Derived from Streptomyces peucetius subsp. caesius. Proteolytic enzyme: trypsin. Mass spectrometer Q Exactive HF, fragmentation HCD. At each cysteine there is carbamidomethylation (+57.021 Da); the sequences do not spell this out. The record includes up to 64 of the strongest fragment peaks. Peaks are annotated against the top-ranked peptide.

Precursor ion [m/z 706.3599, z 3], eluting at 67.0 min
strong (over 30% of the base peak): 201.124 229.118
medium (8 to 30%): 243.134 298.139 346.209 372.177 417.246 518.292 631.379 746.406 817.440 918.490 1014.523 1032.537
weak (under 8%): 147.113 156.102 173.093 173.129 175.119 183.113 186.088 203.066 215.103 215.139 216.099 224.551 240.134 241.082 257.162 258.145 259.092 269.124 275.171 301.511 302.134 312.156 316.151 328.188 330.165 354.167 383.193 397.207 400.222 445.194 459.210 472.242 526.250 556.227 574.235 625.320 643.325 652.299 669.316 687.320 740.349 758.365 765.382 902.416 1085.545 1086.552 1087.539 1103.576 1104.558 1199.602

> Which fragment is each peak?
* 147.11 = y1
* 173.09 = internal TA
* 186.09 = internal AN
* 201.12 = a2
* 203.07 = internal DS
* 215.10 = internal VD
* 215.14 = internal LT
* 216.10 = internal NT
* 229.12 = b2
* 241.08 = internal EE-H2O
* 243.13 = internal LE
* 257.16 = y2-H2O
* 258.15 = y2-NH3
* 259.09 = internal EE
* 275.17 = y2
* 298.14 = internal DSL-H2O
* 302.13 = internal VDS
* 312.16 = internal SLE-H2O
* 316.15 = internal DSL
* 328.19 = b3
* 330.17 = internal SLE
* 346.21 = y3
* 354.17 = internal LEE-H2O
* 372.18 = internal LEE
* 400.22 = y4-NH3
* 417.25 = y4
* 445.19 = internal DSLE
* 459.21 = internal SLEE
* 518.29 = y5
* 625.32 = b6-H2O
* 631.38 = y6
* 643.33 = b6
* 746.41 = y7
* 817.44 = y8
* 918.49 = y9
* 1014.52 = y10-H2O
* 1032.54 = y10
* 1085.55 = b10
* 1086.55 = y11-NH3
* 1103.58 = y11

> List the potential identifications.
DLVDSLEELANTADLTAAQK
Confidence: 99%

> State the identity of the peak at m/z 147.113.
The peak at m/z 147.113 is y1: the last residue (K), charge 1+.

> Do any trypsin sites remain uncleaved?
Missed sites: 0.